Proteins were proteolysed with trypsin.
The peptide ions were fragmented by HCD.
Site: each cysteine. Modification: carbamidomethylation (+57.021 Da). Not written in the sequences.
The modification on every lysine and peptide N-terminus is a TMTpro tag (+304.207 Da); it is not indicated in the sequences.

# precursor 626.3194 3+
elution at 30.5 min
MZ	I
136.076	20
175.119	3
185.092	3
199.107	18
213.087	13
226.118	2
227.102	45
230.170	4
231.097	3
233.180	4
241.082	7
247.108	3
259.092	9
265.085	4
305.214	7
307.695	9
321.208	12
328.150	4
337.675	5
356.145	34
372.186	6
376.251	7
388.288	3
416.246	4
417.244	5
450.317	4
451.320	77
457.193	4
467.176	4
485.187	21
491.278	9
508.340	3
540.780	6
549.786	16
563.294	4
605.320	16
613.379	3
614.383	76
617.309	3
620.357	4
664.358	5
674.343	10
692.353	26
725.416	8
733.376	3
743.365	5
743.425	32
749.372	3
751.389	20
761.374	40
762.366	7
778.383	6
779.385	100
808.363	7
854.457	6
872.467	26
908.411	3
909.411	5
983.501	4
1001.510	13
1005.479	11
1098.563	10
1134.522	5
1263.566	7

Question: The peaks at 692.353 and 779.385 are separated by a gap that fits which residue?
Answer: A residue mass of 87.032, that of serine (S), matches the observed gap of 87.032.

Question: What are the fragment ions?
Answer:
y1: 451.320
y2: 614.383
y2^2: 307.695
y3: 743.425
y4: 872.467
y5: 1001.510
y6: 1098.563
y6^2: 549.786
b1: 376.251
b2: 491.278
b3: 605.320
b4: 692.353
b5: 779.385
b7: 1005.479
b8: 1134.522
b9: 1263.566
y3-18: 725.416
y4-18: 854.457
y5-18: 983.501
y6-18^2: 540.780
b4-18: 674.343
b5-18: 761.374
a4: 664.358
a5: 751.389
internal-SP: 185.092
internal-PE-28: 199.107
internal-PE: 227.102
internal-EE-28: 231.097
internal-EE-18: 241.082
internal-EE: 259.092
internal-PEE: 356.145
internal-PEEE: 485.187
immonium Y: 136.076
cleaved tag: 305.214

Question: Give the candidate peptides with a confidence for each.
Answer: ADNSSPEEEYK (high)

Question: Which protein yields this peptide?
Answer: Nck-associated protein 1-like (Nckap1l, Q8K1X4), residues 985 to 995.

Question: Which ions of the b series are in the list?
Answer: b1, b2, b3, b4, b5, b7, b8 and b9.

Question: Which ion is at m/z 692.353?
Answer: m/z 692.353 represents b4, namely the first 4 residues (ADNS), charge 1+.